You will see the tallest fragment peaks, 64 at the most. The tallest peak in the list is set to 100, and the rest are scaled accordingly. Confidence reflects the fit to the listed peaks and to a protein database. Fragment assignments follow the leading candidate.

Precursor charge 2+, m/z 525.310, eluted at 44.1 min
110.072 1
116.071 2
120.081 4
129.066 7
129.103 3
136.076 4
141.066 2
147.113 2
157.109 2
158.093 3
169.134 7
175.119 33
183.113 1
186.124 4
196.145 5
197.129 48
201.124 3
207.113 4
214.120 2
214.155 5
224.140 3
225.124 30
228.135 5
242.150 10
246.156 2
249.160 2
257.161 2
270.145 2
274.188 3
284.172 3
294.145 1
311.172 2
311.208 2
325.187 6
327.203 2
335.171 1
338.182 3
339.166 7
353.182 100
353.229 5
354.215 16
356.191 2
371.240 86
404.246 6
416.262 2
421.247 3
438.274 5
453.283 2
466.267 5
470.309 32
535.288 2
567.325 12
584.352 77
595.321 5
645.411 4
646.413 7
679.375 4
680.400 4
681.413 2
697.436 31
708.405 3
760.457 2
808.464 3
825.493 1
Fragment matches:
* 175.119 = y1 +R
* 274.188 = y2 +V
* 371.240 = y3 +P
* 470.309 = y4 +V
* 584.352 = y5 +N
* 697.436 = y6 +I
* 825.493 = y7 +Q
* 225.124 = b2 +[Gln->pyro-Glu]-QL
* 353.182 = b3 +Q
* 466.267 = b4 +I
* 679.375 = b6 +NV
* 157.109 = y1-H2O
* 158.093 = y1-NH3
* 257.161 = y2-NH3
* 353.229 = y3-H2O
* 354.215 = y3-NH3
* 453.283 = y4-NH3
* 567.325 = y5-NH3
* 808.464 = y7-NH3
* 207.113 = b2-H2O
* 335.171 = b3-H2O
* 197.129 = a2
* 325.187 = a3
* 438.274 = a4
* 186.124 = NV-CO internal
* 214.120 = NV internal
* 214.155 = LQ-CO internal
* 228.135 = IN internal
* 242.150 = LQ internal
* 311.172 = NVP internal
* 327.203 = INV internal
* 356.191 = QIN internal
Suggested sequence: [Gln->pyro-Glu]-QLQINVPVR
Probability correct: 99%
Modifications: cyclisation to pyroglutamate on the N-terminus
Formula: C47H80N14O13
Matched intensity: 84%
Source protein: Platelet-derived growth factor receptor beta (PDGFRB, P09619)
Position in protein: 410-418
Taxon: Homo sapiens
Stretches of unproven order: Q1-L2

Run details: The biological material was derived from Homo sapiens. Precursor fragmentation: HCD.